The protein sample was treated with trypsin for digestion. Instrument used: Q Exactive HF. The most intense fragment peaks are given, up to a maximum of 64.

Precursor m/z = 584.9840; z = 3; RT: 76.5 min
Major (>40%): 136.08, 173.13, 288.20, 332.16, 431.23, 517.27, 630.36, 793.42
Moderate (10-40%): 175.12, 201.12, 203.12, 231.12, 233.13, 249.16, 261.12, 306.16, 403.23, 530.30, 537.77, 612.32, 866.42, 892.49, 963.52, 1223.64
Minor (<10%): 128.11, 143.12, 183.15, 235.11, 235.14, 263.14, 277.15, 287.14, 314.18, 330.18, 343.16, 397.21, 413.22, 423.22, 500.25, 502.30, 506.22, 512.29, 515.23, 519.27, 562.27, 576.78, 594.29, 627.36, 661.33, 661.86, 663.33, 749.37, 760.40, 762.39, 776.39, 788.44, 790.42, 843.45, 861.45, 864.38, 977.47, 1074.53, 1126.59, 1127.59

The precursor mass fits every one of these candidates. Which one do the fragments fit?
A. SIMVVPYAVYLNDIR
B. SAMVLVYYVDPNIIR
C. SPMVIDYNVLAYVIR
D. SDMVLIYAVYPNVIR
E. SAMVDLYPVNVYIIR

A

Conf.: 99%
Labelled peaks:
- Imm-Y, 136.08
- a2, 173.13
- y1, 175.12
- b2, 201.12
- internal MV-CO, 203.12
- internal MV, 231.12
- internal PY-CO, 233.13
- internal YA, 235.11
- internal VY-CO, 235.14
- internal YL-CO, 249.16
- internal PY, 261.12
- internal VY, 263.14
- internal YL, 277.15
- y2, 288.20
- internal MVV, 330.18
- b3, 332.16
- internal LND, 343.16
- y6++, 397.21
- y3, 403.23
- b4-H2O, 413.22
- b4, 431.23
- y4-NH3, 500.25
- a5, 502.30
- internal YLND, 506.22
- b5-H2O, 512.29
- y4, 517.27
- b5, 530.30
- internal PYAVY, 594.29
- y10++, 612.32
- b6, 627.36
- y5, 630.36
- y11++, 661.86
- y6-NH3, 776.39
- b7, 790.42
- y6, 793.42
- b8-H2O, 843.45
- b8, 861.45
- y7, 892.49
- y8, 963.52
- y9, 1126.59
- y9 iso1, 1127.59
- y10, 1223.64